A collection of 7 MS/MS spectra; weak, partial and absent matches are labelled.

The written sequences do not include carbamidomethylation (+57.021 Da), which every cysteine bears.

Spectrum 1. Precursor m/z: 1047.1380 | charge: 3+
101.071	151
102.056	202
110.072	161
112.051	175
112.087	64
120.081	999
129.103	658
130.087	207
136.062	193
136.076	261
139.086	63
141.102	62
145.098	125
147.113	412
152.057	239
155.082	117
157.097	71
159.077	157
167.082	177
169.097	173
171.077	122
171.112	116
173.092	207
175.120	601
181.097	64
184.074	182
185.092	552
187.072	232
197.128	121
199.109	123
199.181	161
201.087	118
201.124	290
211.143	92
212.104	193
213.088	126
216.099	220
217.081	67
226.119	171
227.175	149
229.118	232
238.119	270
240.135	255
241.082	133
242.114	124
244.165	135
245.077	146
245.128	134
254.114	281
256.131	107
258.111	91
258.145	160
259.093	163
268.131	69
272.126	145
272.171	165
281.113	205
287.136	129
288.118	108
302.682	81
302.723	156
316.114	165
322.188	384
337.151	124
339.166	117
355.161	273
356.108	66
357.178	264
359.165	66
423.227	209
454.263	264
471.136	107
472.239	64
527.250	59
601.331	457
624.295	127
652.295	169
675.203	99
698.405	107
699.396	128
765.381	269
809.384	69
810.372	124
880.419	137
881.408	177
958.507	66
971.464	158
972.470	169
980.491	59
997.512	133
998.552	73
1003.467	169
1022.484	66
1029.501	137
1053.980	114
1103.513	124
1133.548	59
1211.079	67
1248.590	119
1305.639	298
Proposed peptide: ATTTSTS[Phospho]TTVTPPRVEDDLGM[Oxidation]DLGGDFEK isolated at M+2 (less likely, 20%); else ATTTS[Phospho]TSTTVTPPRVEDDLGM[Oxidation]DLGGDFEK isolated at M+2 (less likely, 20%); else ATTTST[Phospho]STTVTPPRVEDDLGM[Oxidation]DLGGDFEK isolated at M+2 (less likely, 15%); else ATT[Phospho]TSTSTTVTPPRVEDDLGM[Oxidation]DLGGDFEK isolated at M+2 (less likely, 10%); else something unlisted (less likely, 35%)
Positional isomers that this scan does not fully resolve.
Neutral mass: 3138.392 Da (M+2 peak)
Peak identities (first sequence): 102.056 E immonium | 112.087 R-NH3 immonium | 120.081 F immonium | 129.103 y1-H2O | 130.087 y1-NH3 | 145.098 a2 | 147.113 y1 | 155.082 b2-H2O | 173.092 b2 | 256.131 b3-H2O | 258.145 y2-H2O | 357.178 b4-H2O | 423.227 y3 | 652.295 y6 | 765.381 y7 | 880.419 y8 | 971.464 y18-CH4SO++ | 1003.467 y18++ | 1053.980 y19++ | 1103.513 y20++ | 1133.548 y11-CH4SO

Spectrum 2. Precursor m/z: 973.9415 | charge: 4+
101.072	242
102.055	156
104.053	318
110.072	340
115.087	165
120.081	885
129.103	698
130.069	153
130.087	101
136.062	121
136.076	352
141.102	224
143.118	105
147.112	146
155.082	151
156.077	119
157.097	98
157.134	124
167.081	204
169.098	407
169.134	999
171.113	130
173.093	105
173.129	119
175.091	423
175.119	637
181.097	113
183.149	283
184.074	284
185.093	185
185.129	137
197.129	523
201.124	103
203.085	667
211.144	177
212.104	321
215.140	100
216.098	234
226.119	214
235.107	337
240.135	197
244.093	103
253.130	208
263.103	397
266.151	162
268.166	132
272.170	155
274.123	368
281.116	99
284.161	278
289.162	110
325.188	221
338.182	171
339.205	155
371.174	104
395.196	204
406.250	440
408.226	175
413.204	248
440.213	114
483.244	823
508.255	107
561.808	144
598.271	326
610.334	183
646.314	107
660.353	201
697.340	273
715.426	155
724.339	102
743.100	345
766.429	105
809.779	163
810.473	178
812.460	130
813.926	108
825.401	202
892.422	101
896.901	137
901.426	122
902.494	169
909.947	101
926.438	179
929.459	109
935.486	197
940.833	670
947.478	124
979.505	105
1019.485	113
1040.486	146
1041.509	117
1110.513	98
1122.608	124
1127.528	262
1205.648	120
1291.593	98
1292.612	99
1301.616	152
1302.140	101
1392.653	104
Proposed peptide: MAAPVSEPNLGGS[Phospho]PPRNHQAPVQ[Deamidated]DAYSNTQVDGHNR (less likely, 30%); else MAAPVSEPNLGGS[Phospho]PPRN[Deamidated]HQAPVQDAYSNTQVDGHNR (less likely, 30%); else MAAPVSEPN[Deamidated]LGGS[Phospho]PPRNHQAPVQDAYSNTQVDGHNR (less likely, 10%); else MAAPVSEPNLGGS[Phospho]PPRNHQ[Deamidated]APVQDAYSNTQVDGHNR (less likely, 10%); else something unlisted (less likely, 20%)
Neutral mass: 3891.737 Da
Peak identities (first sequence): 101.072 Q immonium | 102.055 E immonium | 104.053 M immonium | 110.072 H immonium | 136.076 Y immonium | 175.091 a2 | 175.119 y1 | 203.085 b2 | 240.135 internal AAP | 266.151 internal PVS-H2O | 268.166 internal APV | 274.123 b3 | 284.161 internal PVS | 289.162 y2 | 325.188 internal PNL | 339.205 internal AAPV | 371.174 b4 | 413.204 y7++ | 483.244 y4 | 598.271 y5 | 697.340 y6 | 825.401 y7 | 901.426 y16++ | 926.438 y8 | 1040.486 y9 | 1110.513 y10-NH3 | 1127.528 y10 | 1292.612 y23-H2O++ | 1301.616 y23++

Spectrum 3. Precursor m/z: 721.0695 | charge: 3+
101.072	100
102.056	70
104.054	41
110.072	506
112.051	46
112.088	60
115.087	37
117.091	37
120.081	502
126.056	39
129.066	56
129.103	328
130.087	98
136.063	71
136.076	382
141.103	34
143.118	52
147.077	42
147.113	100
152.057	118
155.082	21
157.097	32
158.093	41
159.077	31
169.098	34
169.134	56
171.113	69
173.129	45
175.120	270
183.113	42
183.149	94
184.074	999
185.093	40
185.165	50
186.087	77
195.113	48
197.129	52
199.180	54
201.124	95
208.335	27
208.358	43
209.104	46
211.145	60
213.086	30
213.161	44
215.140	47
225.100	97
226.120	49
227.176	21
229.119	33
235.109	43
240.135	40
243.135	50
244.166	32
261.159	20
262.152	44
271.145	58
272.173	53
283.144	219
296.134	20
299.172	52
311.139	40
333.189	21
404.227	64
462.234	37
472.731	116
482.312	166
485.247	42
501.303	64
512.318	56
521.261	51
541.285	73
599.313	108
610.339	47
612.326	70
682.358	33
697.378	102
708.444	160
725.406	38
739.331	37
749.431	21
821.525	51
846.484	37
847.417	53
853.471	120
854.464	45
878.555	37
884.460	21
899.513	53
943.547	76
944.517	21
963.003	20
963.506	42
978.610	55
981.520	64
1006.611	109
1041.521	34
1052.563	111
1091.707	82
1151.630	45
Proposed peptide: RIELPVLGQLPPPTS[Phospho]PPLR isolated at M+1 (more likely than not, 80%); else RIELPVLGQLPPPT[Phospho]SPPLR isolated at M+1 (less likely, 15%)
Positional isomers that this scan does not fully resolve.
Taxon: Neurospora crassa
Neutral mass: 2160.187 Da (M+1 peak)
Peak identities (first sequence): 101.072 Q immonium | 102.056 E immonium | 112.088 R-NH3 immonium | 158.093 y1-NH3 | 175.120 y1 | 472.731 y8++ | 482.312 y4 | 512.318 b4 | 521.261 y9++ | 708.444 b6 | 749.431 y7-H3PO4 | 821.525 b7 | 846.484 y8-H3PO4 | 847.417 y7 | 878.555 b8 | 943.547 y9-H3PO4 | 978.610 a9 | 1006.611 b9 | 1041.521 y9

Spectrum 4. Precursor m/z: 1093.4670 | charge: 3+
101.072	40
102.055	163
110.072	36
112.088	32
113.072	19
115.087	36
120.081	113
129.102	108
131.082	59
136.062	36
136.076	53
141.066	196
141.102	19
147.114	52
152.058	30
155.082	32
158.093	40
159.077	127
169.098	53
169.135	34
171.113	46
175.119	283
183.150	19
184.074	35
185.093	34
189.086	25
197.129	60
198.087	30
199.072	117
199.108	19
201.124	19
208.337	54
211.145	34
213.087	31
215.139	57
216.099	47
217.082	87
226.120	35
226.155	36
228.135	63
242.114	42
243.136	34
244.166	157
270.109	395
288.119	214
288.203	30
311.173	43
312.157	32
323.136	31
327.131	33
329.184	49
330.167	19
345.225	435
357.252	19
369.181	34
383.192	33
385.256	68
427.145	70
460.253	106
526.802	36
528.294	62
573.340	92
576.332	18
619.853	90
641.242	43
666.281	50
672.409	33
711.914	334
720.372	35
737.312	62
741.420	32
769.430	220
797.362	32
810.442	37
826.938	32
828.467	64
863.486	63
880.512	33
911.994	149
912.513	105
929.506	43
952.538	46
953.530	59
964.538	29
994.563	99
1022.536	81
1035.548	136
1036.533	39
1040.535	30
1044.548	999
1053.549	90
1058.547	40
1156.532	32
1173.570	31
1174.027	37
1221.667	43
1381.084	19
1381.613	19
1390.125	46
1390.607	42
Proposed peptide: ASELGGSETPDRAQNDDFDDETSS[Phospho]VIDGLR isolated at M+2 (about even, 55%); else ASELGGSETPDRAQNDDFDDETS[Phospho]SVIDGLR isolated at M+2 (less likely, 30%); else something unlisted (less likely, 15%)
Positional isomers that this scan does not fully resolve.
Taxon: Neurospora crassa
Neutral mass: 3277.379 Da (M+2 peak)
Peak identities (first sequence): 101.072 Q immonium | 102.055 E immonium | 112.088 R-NH3 immonium | 120.081 F immonium | 131.082 a2 | 141.066 b2-H2O | 158.093 y1-NH3 | 159.077 b2 | 175.119 y1 | 228.135 internal LGG | 270.109 b3-H2O | 288.119 b3 | 288.203 y2 | 312.157 internal SEL-H2O | 330.167 internal SEL | 345.225 y3 | 383.192 b4-H2O | 460.253 y4 | 573.340 y5 | 672.409 y6 | 741.420 y7-H3PO4 | 828.467 y8-H3PO4 | 929.506 y9-H3PO4 | 1058.547 y10-H3PO4 | 1156.532 y10 | 1173.570 y11-H3PO4 | 1174.027 y21-H3PO4++ | 1381.613 b14-H2O

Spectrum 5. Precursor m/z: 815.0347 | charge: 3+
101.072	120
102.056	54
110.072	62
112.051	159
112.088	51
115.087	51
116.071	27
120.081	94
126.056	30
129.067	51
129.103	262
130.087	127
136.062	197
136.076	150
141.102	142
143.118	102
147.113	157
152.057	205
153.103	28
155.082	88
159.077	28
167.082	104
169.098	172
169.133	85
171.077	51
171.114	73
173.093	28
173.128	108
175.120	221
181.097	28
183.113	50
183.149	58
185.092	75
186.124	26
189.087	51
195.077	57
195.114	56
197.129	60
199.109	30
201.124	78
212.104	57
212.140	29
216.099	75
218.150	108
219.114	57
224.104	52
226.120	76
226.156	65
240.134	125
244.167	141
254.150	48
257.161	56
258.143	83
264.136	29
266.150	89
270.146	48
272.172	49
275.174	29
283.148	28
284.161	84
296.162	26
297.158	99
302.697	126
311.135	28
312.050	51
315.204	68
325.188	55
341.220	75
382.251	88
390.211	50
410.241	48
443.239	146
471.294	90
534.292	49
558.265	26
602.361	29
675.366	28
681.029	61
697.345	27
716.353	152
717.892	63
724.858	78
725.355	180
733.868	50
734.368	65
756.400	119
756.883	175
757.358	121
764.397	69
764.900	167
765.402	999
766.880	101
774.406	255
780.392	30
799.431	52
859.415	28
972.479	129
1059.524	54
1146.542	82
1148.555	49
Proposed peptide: GLSGLSQSNDAS[Phospho]VSSPAAERDDAK isolated at M+1 (less likely, 30%); else GLSGLS[Phospho]QSNDASVSSPAAERDDAK isolated at M+1 (less likely, 25%); else GLS[Phospho]GLSQSNDASVSSPAAERDDAK isolated at M+1 (less likely, 20%); else GLSGLSQS[Phospho]NDASVSSPAAERDDAK isolated at M+1 (less likely, 15%); else something unlisted (less likely, 10%)
Positional isomers that this scan does not fully resolve.
Taxon: Neurospora crassa
Neutral mass: 2442.082 Da (M+1 peak)
Peak identities (first sequence): 101.072 Q immonium | 102.056 E immonium | 112.088 R-NH3 immonium | 129.103 y1-H2O | 130.087 y1-NH3 | 143.118 a2 | 147.113 y1 | 153.103 b2-H2O | 171.114 b2 | 201.124 y2-NH3 | 218.150 y2 | 240.134 b3-H2O | 258.143 b3 | 297.158 b4-H2O | 410.241 b5-H2O | 972.479 y9 | 1059.524 y10 | 1146.542 y11

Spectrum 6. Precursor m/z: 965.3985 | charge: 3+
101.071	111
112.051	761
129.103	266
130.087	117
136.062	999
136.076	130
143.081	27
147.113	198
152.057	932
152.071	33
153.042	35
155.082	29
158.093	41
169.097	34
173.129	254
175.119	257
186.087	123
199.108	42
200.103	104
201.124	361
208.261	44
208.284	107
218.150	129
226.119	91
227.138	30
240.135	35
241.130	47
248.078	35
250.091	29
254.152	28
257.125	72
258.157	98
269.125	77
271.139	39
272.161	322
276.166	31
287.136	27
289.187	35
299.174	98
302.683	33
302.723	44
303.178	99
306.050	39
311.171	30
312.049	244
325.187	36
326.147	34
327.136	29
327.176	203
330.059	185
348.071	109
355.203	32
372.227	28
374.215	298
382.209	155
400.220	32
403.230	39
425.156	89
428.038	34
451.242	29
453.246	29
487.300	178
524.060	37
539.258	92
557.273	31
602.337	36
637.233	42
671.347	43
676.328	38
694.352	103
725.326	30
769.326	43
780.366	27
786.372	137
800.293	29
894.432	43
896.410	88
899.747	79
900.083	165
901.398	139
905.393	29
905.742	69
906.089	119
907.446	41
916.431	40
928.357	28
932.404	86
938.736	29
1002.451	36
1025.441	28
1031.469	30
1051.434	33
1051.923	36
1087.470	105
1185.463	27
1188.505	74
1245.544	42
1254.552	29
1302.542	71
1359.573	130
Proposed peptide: TRS[Phospho]PDYQQQYESTRS[Phospho]PDYQNAAK isolated at M+1 (about even, 40%); else TRS[Phospho]PDYQQQY[Phospho]ESTRSPDYQNAAK isolated at M+1 (less likely, 20%); else TRS[Phospho]PDYQQQYES[Phospho]TRSPDYQNAAK isolated at M+1 (less likely, 15%); else TRS[Phospho]PDYQQQ[Deamidated]Y[Phospho]ESTRSPDYQNAAK (less likely, 5%); else something unlisted (less likely, 20%)
Neutral mass: 2893.174 Da (M+1 peak)
Peak identities (first sequence): 101.071 Q immonium | 129.103 y1-H2O | 130.087 y1-NH3 | 136.076 Y immonium | 147.113 y1 | 201.124 y2-NH3 | 218.150 y2 | 241.130 b2-NH3 | 257.125 internal NAA | 258.157 b2 | 272.161 y3-NH3 | 289.187 y3 | 327.176 b3-H3PO4 | 403.230 y4 | 425.156 b3 | 539.258 b5-H3PO4 | 637.233 b5 | 694.352 y6 | 800.293 b6 | 928.357 b7 | 932.404 precursor-H3PO4+++ | 1051.434 b17-H3PO4++

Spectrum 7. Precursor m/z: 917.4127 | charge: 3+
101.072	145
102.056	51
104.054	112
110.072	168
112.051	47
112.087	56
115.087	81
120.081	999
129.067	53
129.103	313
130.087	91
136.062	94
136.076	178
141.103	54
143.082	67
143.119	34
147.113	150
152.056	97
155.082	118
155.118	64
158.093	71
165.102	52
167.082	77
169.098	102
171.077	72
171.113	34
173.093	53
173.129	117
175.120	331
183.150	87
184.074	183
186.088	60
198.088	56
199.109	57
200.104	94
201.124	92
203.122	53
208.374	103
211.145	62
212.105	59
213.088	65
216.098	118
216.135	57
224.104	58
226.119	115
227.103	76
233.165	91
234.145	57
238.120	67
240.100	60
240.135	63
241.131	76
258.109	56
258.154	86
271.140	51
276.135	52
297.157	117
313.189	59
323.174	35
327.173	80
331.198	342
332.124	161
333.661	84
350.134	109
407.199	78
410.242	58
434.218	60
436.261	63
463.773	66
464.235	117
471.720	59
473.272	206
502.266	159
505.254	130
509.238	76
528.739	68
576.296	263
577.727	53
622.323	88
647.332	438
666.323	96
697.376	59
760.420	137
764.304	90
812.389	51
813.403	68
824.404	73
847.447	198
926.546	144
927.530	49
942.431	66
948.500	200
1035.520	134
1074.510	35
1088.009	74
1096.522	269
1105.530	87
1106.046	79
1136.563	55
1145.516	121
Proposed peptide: HHGKTRS[Phospho]HMAFENTSTSIAAAQMR isolated at M+1 (about even, 50%); else HHGKT[Phospho]RSHMAFEN[Deamidated]TSTSIAAAQMR (less likely, 15%); else HHGKTRSHMAFENT[Phospho]STSIAAAQMR isolated at M+1 (less likely, 10%); else HHGKT[Phospho]RSHMAFENTSTSIAAAQMR isolated at M+1 (less likely, 10%); else something unlisted (less likely, 15%)
Taxon: Neurospora crassa
Neutral mass: 2749.216 Da (M+1 peak)
Peak identities (first sequence): 101.072 Q immonium | 102.056 E immonium | 104.054 M immonium | 110.072 H immonium | 112.087 R-NH3 immonium | 120.081 F immonium | 158.093 y1-NH3 | 175.120 y1 | 271.140 internal AAQ | 434.218 y3 | 505.254 y4 | 576.296 y5 | 647.332 y6 | 760.420 y7 | 847.447 y8 | 948.500 y9 | 1035.520 y10 | 1096.522 y20-H3PO4++ | 1136.563 y11 | 1145.516 y20++

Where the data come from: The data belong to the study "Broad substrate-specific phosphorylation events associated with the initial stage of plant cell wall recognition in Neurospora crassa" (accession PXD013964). Organism: Neurospora crassa. Digestion was done with trypsin. Which instrument? Q Exactive.